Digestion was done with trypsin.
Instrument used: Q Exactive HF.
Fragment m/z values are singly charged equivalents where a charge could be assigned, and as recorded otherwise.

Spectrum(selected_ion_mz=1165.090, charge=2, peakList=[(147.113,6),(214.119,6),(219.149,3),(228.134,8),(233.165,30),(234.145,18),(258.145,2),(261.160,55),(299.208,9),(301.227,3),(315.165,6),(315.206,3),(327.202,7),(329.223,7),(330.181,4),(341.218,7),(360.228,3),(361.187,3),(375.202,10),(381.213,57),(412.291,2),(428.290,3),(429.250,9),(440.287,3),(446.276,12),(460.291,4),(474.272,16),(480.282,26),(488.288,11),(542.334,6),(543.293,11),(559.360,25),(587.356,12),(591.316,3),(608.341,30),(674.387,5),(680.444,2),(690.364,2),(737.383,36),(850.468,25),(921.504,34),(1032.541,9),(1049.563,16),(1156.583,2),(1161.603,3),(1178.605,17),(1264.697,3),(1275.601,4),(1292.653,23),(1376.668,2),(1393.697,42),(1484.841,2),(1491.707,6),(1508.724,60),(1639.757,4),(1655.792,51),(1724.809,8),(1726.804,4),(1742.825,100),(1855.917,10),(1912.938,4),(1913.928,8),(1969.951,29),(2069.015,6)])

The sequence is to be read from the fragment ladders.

Given a precursor m/z of 1165.090 and a charge of 2+, the neutral mass equals 2328.165 Da.

Beginning at water plus a proton (19.018), read the y ions from the C-terminus:
y1 147.113: +128.095 = K
y2 234.145: +87.032 = S
y3 381.213: +147.068 = F
y4 480.282: +99.069 = V
y5 608.341: +128.059 = Q
y6 737.383: +129.042 = E
y7 850.468: +113.085 = L/I
y8 921.504: +71.036 = A
y9 1049.563: +128.059 = Q
y10 1178.605: +129.042 = E
y11 1292.653: +114.048 = N
y12 1393.697: +101.044 = T
y13 1508.724: +115.027 = D
y14 1655.792: +147.068 = F
y15 1742.825: +87.033 = S
y16 1855.917: +113.092 = L/I
y17 1912.938: +57.021 = G
y18 1969.951: +57.013 = G
y19 2069.015: +99.064 = V
What is left from the last y ion to MH+: 260.16 = a gap that fits F + L/I (order open)

b ions in order from the N-terminus, measured from a proton (1.007):
b2 261.160: +260.153 = a gap that fits F + L/I (order open)
b3 360.228: +99.068 = V
b? 474.272: +114.044 = a gap consistent with N, or G + G
b? 587.356: +113.084 = L/I
b? 674.387: +87.031 = S

The steps fix <gap 260.153>VGGLSFDTNEQALEQVFSK, where a mass stands for residues that they leave open. Leu and Ile weigh the same, so both are written L.

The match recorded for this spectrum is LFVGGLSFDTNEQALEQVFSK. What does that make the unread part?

Gap 260.153 -> LF (260.152)
Whole peptide: calculated 2328.164 Da, measured 2328.165.

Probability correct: 99%
Identified fragments: 147.11 y1, 214.12 internal-VGG, 228.13 internal-QV, 233.17 a2, 234.15 y2, 258.15 internal-GLS, 261.16 b2, 315.17 internal-GGLS, 327.20 internal-VGGL, 360.23 b3, 361.19 internal-FVGG, 375.20 internal-QVF, 381.21 y3, 446.28 a5, 474.27 b5, 480.28 y4, 559.36 a6, 587.36 b6, 591.32 y5-NH3, 608.34 y5, 674.39 b7, 737.38 y6, 850.47 y7, 921.50 y8, 1032.54 y9-NH3, 1049.56 y9, 1156.58 precursor-NH3²⁺, 1178.61 y10, 1292.65 y11, 1376.67 y12-NH3, 1393.70 y12, 1491.71 y13-NH3, 1508.72 y13, 1655.79 y14, 1724.81 y15-H2O, 1742.83 y15, 1855.92 y16, 1912.94 y17, 1913.93 y17+i, 1969.95 y18, 2069.02 y19